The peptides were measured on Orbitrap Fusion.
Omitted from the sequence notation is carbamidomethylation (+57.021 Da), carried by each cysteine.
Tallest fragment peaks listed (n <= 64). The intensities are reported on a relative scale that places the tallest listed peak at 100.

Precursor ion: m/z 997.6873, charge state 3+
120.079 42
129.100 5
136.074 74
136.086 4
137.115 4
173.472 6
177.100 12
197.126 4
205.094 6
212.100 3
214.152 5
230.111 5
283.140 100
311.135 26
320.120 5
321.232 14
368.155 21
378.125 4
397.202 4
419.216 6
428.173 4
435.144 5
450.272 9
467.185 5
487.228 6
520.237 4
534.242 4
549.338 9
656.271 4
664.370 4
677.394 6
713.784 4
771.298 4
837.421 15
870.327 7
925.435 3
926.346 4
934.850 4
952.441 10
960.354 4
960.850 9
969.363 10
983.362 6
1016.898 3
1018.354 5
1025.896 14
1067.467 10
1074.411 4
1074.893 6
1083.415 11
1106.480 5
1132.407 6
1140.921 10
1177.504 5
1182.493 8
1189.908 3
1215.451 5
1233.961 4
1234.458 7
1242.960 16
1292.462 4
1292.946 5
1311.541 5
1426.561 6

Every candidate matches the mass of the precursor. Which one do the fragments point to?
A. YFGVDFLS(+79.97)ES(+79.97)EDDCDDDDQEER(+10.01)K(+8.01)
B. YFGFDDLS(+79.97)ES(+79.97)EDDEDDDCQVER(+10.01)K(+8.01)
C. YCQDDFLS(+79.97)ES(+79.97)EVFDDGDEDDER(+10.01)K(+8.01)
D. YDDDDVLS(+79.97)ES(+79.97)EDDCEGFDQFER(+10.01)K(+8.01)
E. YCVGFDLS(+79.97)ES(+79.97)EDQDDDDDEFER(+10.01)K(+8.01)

Result: B, YFGFDDLS(+79.97)ES(+79.97)EDDEDDDCQVER(+10.01)K(+8.01).

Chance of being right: 99%
Peak identities: y2 = 321.232, y3 = 450.272, y4 = 549.338, y5 = 677.394, y6 = 837.421, y6++ = 419.216, y7 = 952.441, y8 = 1067.467, y8++ = 534.242, y9 = 1182.493, y10 = 1311.541, y10++ = 656.271, y11 = 1426.561, y11++ = 713.784, y12++ = 771.298, b2 = 311.135, b3 = 368.155, y1-H2O = 137.115, y14-H3PO4++ = 870.327, y15-H3PO4++ = 934.850, y16-H3PO4++ = 1018.354, y17-H3PO4++ = 1074.893, y18-H3PO4++ = 1132.407, y19-H3PO4++ = 1189.908, a2 = 283.140, int(FG-CO) = 177.100, int(FG) = 205.094, int(GFD) = 320.120, int(FDD) = 378.125, int(GFDD) = 435.144, int(FGFD) = 467.185, imm. F = 120.079, imm. Y = 136.074